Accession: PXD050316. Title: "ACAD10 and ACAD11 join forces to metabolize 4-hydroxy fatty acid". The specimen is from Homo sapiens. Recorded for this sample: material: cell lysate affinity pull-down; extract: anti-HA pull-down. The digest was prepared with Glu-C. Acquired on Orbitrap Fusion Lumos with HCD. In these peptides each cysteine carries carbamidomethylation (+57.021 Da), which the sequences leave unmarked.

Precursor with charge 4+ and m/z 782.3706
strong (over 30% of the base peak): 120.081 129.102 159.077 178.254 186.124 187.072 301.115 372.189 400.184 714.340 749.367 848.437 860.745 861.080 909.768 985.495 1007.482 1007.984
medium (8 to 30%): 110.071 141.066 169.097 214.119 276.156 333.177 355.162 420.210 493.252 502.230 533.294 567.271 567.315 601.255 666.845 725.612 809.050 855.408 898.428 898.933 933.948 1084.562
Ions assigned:
- y2, 276.156
- y3, 333.177
- y4, 420.210
- y5, 533.294
- y7, 749.367
- y8, 848.437
- y9, 985.495
- y9++, 493.252
- y10, 1084.562
- y12++, 666.845
- y16++, 898.428
- y17++, 933.948
- y18++, 1007.482
- y23+++, 860.745
- y24+++, 909.768
- b2, 187.072
- b3, 301.115
- b4, 400.184
- a2, 159.077
- a4, 372.189
- int(GK), 186.124
- int(NV), 214.119
- immonium H, 110.071
- immonium F, 120.081
- y23+++ isotope, 861.080
- y16++ isotope, 898.933
- y18++ isotope, 1007.984
Plausible peptides: {"GENVFGVCHIFASFNDTFVHVTDLSGKE": 0.99}
Mods: only the fixed ones | Calculated mass: 3125.4553 Da | Error: -0.6 ppm | Explained intensity: 74% | Cleavages seen: 16 of 27 | Species: Homo sapiens | Neutral mass: 3125.453 Da | Stretches of unproven order: G1-E2, G6-I10, S13-D16, T17-F18, T22-D23, K27-E28